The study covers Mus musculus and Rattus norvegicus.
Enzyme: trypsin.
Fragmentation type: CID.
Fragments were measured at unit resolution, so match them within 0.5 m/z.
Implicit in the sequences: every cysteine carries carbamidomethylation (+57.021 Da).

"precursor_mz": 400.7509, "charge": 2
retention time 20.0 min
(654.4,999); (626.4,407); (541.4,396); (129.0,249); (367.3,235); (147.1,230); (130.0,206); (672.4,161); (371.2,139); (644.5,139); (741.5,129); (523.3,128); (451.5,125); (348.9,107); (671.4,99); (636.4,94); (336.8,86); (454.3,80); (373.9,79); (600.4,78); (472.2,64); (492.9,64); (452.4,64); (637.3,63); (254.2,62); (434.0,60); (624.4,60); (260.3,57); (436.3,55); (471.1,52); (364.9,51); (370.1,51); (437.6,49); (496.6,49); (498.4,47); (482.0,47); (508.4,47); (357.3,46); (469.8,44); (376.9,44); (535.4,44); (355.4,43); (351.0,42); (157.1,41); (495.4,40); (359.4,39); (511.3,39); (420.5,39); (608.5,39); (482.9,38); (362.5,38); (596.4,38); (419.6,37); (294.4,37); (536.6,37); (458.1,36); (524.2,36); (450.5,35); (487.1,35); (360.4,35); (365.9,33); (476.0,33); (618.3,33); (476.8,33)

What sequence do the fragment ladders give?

The precursor m/z of 400.7509 at charge 2+ translates to a neutral mass of 799.487 Da.

y series from the C-terminal end, starting value H2O + H+ (19.018):
y1 147.1: +128.1 = K/Q
y2 260.3: +113.2 = L/I
y? 644.5: +384.2 = a gap of unknown composition
The last y ion falls 156.0 short of MH+, which corresponds to R

The b-ion series, read from the N-terminus, with a start of 1.007 (one proton):
b2 254.2: +253.2 = perhaps P + R (order unknown)
b3 367.3: +113.1 = L/I
b4 454.3: +87.0 = S
b5 541.4: +87.1 = S
b6 654.4: +113.0 = L/I
(MH+ - H2O) less the final b ion: 128.1 = K/Q

Joining the ladders at b 254.2 and y 644.5: 97.2 = P

We match the spectrum to RPLSSLK, calculated mass 799.492 Da. The ladders do not distinguish L from I or K from Q.

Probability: 99%
Fragment ions: a(1) or y(1)-H2O 129.0; y(1) 147.1; b(2) 254.2; y(2) 260.3; b(3) 367.3; b(4)-H2O 436.3; b(4) 454.3; b(5)-H2O 523.3; b(5) 541.4; a(6) or y(6)-H2O 626.4; b(6)-H2O 636.4; y(6) 644.5; b(6) 654.4